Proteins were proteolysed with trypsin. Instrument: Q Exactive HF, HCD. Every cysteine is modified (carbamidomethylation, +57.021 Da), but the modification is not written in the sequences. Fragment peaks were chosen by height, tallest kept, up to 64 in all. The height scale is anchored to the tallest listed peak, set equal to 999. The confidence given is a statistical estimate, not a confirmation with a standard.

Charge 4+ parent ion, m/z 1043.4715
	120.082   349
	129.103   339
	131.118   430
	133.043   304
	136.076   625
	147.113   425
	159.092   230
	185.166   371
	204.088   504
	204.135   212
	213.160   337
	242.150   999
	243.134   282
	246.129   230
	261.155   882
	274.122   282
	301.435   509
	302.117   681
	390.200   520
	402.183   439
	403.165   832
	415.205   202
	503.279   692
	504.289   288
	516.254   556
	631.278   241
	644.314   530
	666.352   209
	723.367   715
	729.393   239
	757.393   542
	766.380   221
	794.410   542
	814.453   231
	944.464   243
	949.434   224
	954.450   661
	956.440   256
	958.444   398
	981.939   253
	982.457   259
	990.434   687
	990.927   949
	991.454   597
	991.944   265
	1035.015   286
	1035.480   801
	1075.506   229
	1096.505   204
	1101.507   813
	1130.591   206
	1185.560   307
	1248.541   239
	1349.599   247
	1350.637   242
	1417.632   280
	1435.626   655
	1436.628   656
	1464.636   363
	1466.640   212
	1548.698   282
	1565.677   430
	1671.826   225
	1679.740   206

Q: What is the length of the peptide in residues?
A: A total of 36 residues.

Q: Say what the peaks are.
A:
m/z 147.113: y1
m/z 204.135: y2
m/z 261.155: y3
m/z 390.200: y4
m/z 503.279: y5
m/z 666.352: y6
m/z 723.367: y7
m/z 794.410: y8
m/z 954.450: y9
m/z 1101.507: y10
m/z 1248.541: y11
m/z 1349.599: y12
m/z 1464.636: y13
m/z 1565.677: y14
m/z 990.434: y18^2+
m/z 242.150: b2
m/z 402.183: b3
m/z 644.314: b5
m/z 757.393: b6
m/z 1096.505: b18^2+
m/z 129.103: y1-H2O
m/z 243.134: internal-LE
m/z 246.129: internal-CL-CO
m/z 274.122: internal-CL
m/z 302.117: internal-PGM(+15.99)
m/z 403.165: internal-CLE
m/z 415.205: internal-PGM(+15.99)I
m/z 516.254: internal-CLEI
m/z 631.278: internal-PGM(+15.99)ITD
m/z 120.082: immonium F
m/z 133.043: immonium C(cam)
m/z 136.076: immonium Y
m/z 990.927: y18^2+ isotope

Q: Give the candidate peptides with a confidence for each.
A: LQCLEIPILSDRDCNNSYPGM(+15.99)ITDTM(+15.99)FCAGYLEGGK - 0.98

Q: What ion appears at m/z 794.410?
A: The m/z 794.410 peak is y8, meaning the last 8 residues (AGYLEGGK), charge 1+.

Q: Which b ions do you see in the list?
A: b2, b3, b5, b6 and b18.

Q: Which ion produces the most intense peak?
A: The signal at m/z 242.150 is annotated b2: the first 2 residues (LQ), charge 1+.